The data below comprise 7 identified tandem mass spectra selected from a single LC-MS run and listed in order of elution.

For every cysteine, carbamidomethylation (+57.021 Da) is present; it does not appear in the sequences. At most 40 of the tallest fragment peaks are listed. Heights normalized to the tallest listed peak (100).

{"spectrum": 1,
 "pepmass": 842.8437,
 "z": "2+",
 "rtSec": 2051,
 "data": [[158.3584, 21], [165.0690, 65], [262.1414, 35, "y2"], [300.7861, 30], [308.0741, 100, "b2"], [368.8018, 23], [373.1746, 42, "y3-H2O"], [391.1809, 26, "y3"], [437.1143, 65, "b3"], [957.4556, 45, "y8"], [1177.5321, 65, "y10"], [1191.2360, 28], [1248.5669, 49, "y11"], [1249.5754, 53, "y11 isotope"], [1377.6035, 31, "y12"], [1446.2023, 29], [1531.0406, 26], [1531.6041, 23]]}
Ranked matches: {"M(ox)CEAGYSTSYKEDK": "90%"}
Theoretical neutral mass: 1683.6756 Da | Bond coverage: 6 of 13 | Protein's organism: Rattus norvegicus | Order not shown by the fragments: M1-C2, G5-Y6, S7-K11, D13-K14

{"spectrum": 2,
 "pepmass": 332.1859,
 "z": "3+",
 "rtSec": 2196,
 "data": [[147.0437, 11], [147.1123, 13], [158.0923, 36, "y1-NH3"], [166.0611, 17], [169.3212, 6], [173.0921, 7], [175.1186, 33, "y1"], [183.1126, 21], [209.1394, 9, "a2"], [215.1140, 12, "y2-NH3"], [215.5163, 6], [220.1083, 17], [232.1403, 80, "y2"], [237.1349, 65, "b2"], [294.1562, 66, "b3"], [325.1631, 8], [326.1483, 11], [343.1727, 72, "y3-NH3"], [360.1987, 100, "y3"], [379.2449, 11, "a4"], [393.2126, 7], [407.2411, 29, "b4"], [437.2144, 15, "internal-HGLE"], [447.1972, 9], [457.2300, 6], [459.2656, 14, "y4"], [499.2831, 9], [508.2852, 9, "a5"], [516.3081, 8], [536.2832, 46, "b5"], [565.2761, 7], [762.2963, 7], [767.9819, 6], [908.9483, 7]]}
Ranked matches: {"VHGLEVQGR": "99%"}
Theoretical neutral mass: 993.5356 Da | Bond coverage: 7 of 8 | Order not shown by the fragments: V1-H2

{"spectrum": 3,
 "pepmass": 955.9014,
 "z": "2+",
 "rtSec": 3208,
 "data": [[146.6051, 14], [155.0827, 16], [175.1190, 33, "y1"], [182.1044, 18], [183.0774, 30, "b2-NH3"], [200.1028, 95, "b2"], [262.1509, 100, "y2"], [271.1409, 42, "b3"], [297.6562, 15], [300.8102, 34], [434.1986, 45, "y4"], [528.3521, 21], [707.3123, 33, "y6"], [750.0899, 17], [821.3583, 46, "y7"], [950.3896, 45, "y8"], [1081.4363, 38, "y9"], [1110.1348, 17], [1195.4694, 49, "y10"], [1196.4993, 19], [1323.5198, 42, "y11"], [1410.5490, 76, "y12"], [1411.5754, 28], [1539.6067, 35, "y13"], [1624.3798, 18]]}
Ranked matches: {"AQATESQNMENCLGDSR": "99%"}
Theoretical neutral mass: 1909.7894 Da | Bond coverage: 13 of 16 | Protein's organism: Rattus norvegicus | Order not shown by the fragments: A1-Q2, C12-L13, G14-D15

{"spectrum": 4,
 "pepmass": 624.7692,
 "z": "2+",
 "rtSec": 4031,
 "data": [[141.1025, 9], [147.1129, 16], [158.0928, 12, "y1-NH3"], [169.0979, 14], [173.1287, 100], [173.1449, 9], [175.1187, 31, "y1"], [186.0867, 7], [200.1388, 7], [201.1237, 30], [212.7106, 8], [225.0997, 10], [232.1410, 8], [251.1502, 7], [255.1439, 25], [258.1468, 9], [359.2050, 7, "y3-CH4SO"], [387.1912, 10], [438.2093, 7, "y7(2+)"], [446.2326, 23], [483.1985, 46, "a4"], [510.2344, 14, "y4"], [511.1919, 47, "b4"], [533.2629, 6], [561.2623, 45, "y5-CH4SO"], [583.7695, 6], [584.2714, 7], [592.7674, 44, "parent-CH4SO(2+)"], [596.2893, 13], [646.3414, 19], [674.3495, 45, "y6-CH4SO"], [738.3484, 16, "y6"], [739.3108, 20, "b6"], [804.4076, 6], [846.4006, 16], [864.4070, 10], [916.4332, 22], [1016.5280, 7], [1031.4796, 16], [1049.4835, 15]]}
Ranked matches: {"(pyro)-QFDHLDSTM(ox)R": "90%"}
Theoretical neutral mass: 1247.5241 Da | Bond coverage: 4 of 9 | Protein's organism: Rattus norvegicus | Order not shown by the fragments: Q1-D3, L5-D6, S7-M9

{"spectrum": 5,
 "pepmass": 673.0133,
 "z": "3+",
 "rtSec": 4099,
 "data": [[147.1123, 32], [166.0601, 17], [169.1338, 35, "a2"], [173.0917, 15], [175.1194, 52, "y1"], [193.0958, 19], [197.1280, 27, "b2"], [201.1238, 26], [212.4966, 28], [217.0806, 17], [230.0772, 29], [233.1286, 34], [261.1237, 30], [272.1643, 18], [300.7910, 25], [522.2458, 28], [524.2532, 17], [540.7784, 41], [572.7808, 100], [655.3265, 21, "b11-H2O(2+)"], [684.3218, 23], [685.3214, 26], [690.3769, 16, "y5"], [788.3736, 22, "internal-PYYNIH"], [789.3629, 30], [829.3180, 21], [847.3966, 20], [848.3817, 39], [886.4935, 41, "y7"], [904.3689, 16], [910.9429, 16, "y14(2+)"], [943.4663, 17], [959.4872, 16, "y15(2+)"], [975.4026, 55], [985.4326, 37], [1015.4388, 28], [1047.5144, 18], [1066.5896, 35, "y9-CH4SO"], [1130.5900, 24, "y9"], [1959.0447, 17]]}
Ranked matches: {"VPYYNIHPM(ox)PVHLHQR": "90%"}
Theoretical neutral mass: 2016.0152 Da | Bond coverage: 6 of 15 | Protein's organism: Rattus norvegicus | Order not shown by the fragments: Y3-H7, P8-M9, P10-V11, H12-Q15

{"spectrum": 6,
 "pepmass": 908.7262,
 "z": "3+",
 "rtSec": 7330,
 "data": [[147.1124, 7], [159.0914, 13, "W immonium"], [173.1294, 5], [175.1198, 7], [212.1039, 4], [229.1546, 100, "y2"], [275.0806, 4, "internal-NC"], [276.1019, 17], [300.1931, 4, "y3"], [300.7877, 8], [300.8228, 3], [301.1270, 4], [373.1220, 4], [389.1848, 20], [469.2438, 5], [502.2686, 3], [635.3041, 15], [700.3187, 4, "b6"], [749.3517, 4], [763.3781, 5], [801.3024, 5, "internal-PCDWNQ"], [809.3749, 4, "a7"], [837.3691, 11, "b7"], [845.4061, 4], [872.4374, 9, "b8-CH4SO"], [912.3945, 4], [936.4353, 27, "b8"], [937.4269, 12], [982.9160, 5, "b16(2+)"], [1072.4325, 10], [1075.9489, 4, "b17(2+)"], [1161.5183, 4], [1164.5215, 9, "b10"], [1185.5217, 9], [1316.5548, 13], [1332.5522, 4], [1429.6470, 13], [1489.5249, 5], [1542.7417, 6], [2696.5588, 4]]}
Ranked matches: {"M(ox)SHTLNHVPMPCDWNQWNCAPL": "90%"}
Theoretical neutral mass: 2723.1502 Da | Bond coverage: 8 of 21 | Protein's organism: Rattus norvegicus | Order not shown by the fragments: M1-N6, P9-M10, P11-Q16, N18-C19, P21-L22
Probably mixed in: M(ox)QLIMLCYNPDFEK, 2+, precursor 909.42. Ions: y1 147.11, b2 276.10, b3 389.18, b4 502.27, y5 635.30, y6 749.35, y9 1185.52, y11 1429.65, y12 1542.74

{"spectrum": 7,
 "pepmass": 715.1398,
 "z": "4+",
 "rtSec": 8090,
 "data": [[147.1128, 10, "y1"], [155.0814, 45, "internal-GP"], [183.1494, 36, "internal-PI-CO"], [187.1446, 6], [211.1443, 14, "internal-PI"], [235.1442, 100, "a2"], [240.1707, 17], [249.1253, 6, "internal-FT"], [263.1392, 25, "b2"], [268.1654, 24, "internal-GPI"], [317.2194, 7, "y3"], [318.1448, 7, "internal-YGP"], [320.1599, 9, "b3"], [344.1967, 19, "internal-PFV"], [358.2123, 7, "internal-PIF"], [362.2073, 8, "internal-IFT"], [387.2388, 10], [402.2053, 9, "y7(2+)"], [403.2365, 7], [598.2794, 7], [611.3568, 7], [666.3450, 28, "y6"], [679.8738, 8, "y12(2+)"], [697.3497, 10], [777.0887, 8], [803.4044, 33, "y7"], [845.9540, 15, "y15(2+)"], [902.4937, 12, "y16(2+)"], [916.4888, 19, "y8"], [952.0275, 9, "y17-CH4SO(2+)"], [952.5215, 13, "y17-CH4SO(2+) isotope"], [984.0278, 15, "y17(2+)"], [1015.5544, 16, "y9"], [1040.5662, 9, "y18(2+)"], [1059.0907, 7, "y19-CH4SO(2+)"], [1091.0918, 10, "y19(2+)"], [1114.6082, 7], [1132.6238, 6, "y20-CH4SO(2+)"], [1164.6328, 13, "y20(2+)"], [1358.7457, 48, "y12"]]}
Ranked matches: {"VYGPIFTLYLGM(ox)KPFVVLHGYEAVK": "99%"}
Theoretical neutral mass: 2856.5288 Da | Bond coverage: 15 of 24 | Protein's organism: Rattus norvegicus | Order not shown by the fragments: V1-Y2, P4-I5, G11-K13, P14-V16, G20-E22, A23-V24

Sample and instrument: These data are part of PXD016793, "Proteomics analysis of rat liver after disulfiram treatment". Biological source: Rattus norvegicus. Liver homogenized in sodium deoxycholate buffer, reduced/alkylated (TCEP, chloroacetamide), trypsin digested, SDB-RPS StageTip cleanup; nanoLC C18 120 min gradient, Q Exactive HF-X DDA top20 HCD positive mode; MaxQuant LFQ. Sample details: strain: Sprague-Dawley; material: liver; treatment: none (standard diet alone); dose: 0 mg/kg body weight; medium: standard diet; time: 12 weeks. The protease here was trypsin. Method used for fragmentation: HCD.